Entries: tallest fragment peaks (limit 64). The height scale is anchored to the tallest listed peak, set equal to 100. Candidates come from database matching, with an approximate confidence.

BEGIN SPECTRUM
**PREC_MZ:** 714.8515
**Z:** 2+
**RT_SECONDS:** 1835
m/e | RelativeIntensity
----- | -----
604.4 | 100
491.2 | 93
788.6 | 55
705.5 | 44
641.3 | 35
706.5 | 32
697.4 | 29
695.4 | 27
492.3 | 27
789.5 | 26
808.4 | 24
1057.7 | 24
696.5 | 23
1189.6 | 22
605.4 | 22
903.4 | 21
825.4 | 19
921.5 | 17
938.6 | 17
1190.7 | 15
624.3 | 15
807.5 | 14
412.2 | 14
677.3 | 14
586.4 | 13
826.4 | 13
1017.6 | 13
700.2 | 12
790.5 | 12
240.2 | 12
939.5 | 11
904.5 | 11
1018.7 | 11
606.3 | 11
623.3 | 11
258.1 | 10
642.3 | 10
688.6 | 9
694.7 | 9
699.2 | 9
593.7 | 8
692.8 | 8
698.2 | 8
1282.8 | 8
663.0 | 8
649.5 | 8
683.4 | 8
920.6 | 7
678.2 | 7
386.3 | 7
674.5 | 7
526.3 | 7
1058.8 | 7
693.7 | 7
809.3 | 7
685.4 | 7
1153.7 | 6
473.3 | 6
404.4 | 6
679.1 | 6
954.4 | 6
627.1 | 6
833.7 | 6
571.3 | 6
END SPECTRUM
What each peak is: y3 +QEK = 404.4, y4 +S = 491.2, y5 +I = 604.4, y7 +AI = 788.6, y8 +D = 903.4, y9 +N = 1017.6, y11 +GD = 1189.6, b2 +[Gln->pyro-Glu]-QK = 240.2, b4 +GD = 412.2, b5 +N = 526.3, b6 +D = 641.3, b8 +AI = 825.4, b9 +I = 938.6, b11 +SQ = 1153.7, b12 +E = 1282.8, y3-H2O = 386.3, y4-H2O = 473.3, b6-H2O = 623.3, b6-NH3 = 624.3, b8-NH3 = 808.4, b9-H2O = 920.6, b9-NH3 = 921.5, y5-H2O or y11-H2O²⁺ = 586.4, prec-H2O²⁺ = 705.5, y4+i = 492.3, y5+i = 605.4, b6+i = 642.3, y7+i = 789.5, b8-NH3+i = 809.3, y8+i = 904.5, b9+i = 939.5, y9+i = 1018.7, y11+i = 1190.7
Call: [Gln->pyro-Glu]-QKGDNDAIISQEK (confidence 0.99)
Modifications: cyclisation to pyroglutamate on the N-terminus | Error: -0.6 ppm | Cleavages seen: 9 of 12 | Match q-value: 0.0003 | Order not shown by the fragments: Q1-K2, G3-D4, A7-I8

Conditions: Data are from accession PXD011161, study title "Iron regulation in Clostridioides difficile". The sample was taken from Clostridioides difficile 050-P50-2011. Recorded for this sample: material: cells (cytoplasmic proteome); genotype: wild type; treatment: high iron; dose: 15 µM iron; time: exponential growth phase; medium: Clostridium difficile minimal medium (CDMM). The proteins had been digested by trypsin. Fragmentation by CID; spectra measured on LTQ Orbitrap Elite. Expect fragment mass errors of up to 0.5 m/z.